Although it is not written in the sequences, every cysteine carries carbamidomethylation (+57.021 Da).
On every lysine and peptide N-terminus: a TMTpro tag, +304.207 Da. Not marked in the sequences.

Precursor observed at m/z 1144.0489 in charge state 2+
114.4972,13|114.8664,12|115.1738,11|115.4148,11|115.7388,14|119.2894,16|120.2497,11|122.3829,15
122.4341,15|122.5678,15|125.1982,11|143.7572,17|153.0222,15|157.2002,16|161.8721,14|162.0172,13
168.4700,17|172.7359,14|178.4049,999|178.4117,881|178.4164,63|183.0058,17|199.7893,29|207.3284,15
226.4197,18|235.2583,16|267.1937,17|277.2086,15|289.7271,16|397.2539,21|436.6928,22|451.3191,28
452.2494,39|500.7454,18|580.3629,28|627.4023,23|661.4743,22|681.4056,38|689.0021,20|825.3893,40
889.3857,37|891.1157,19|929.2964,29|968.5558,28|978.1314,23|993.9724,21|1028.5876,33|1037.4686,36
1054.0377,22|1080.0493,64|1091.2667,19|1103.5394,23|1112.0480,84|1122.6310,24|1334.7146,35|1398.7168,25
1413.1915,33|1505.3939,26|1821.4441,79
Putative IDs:
#1 M(ox)YCNPDAM(ox)SSLTEK - 90%
PTMs: oxidation on M1 and oxidation on M8
Theoretical neutral mass: 2286.0827 Da
Mass error: +0.2 ppm
Share of listed intensity explained: 13%
Cleavages seen: 6 of 13
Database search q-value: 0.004
Protein: Outer kinetochore KNL1 complex subunit KNL1 (KNL1, Q8NG31)
Neutral mass: 2286.083 Da
Stretches of unproven order: Y2-N4, P5-M8, S9-L11
Matched peaks: 451.3191 [y1] | 580.3629 [y2] | 681.4056 [y3] | 968.5558 [y6] | 1398.7168 [y10] | 452.2494 [b1] | 889.3857 [b4] | 1122.6310 [y8-CH4SO] | 1334.7146 [y10-CH4SO] | 825.3893 [b4-CH4SO] | 1037.4686 [b6-CH4SO] | 1112.0480 [precursor-CH4SO 2+]

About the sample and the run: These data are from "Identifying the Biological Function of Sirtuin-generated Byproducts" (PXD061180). The sample analysed here came from Homo sapiens. The sample: strain: HCT116; material: cell lysate; extract: soluble fraction after 48-58 °C heat gradient; multiplexed treatments: water control, O-acetyl-ADP-ribose, ADP-ribose, nicotinamide, NAD, AMP (1 mM each). Digestion enzyme: trypsin. Run on Orbitrap Fusion Lumos, fragmented with HCD.